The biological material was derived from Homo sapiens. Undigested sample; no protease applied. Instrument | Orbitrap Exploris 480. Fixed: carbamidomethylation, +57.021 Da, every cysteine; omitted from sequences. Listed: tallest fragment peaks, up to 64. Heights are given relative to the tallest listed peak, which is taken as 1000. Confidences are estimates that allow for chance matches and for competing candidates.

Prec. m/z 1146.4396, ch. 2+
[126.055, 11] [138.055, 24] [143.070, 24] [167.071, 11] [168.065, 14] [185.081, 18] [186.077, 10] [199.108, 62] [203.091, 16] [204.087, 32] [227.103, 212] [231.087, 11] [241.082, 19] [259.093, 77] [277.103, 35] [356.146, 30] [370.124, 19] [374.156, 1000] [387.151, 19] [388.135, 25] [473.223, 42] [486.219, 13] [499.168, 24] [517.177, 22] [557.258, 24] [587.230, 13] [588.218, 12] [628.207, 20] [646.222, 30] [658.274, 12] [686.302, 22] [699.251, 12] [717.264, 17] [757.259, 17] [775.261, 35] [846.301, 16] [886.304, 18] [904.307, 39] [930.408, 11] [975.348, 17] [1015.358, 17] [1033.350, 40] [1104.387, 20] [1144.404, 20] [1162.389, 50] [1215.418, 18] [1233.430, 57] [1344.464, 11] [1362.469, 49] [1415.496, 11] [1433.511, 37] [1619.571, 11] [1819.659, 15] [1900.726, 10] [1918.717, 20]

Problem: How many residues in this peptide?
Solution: 20 residues in total.

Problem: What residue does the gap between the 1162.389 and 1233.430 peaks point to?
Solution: Delta = 71.041; match: alanine (A) (residue mass 71.037).

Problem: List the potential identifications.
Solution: EEEEEEEEEAEAGEEAVPEE - 99%

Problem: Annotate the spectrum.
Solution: 277.103 y2, 374.156 y3, 473.223 y4, 930.408 y9, 259.093 b2, 388.135 b3, 517.177 b4, 646.222 b5, 775.261 b6, 904.307 b7, 1033.350 b8, 1162.389 b9, 1233.430 b10, 1362.469 b11, 1433.511 b12, 1619.571 b14, 1819.659 b16, 1918.717 b17, 356.146 y3-H2O, 241.082 b2-H2O, 370.124 b3-H2O, 499.168 b4-H2O, 628.207 b5-H2O, 757.259 b6-H2O, 886.304 b7-H2O, 1215.418 b10-H2O, 1344.464 b11-H2O, 1415.496 b12-H2O, 1900.726 b17-H2O, 199.108 int PE-CO, 227.103 int PE, 387.151 int EAGE

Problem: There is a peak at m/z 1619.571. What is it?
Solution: At m/z 1619.571: b14, corresponding to the first 14 residues (EEEEEEEEEAEAGE), charge 1+.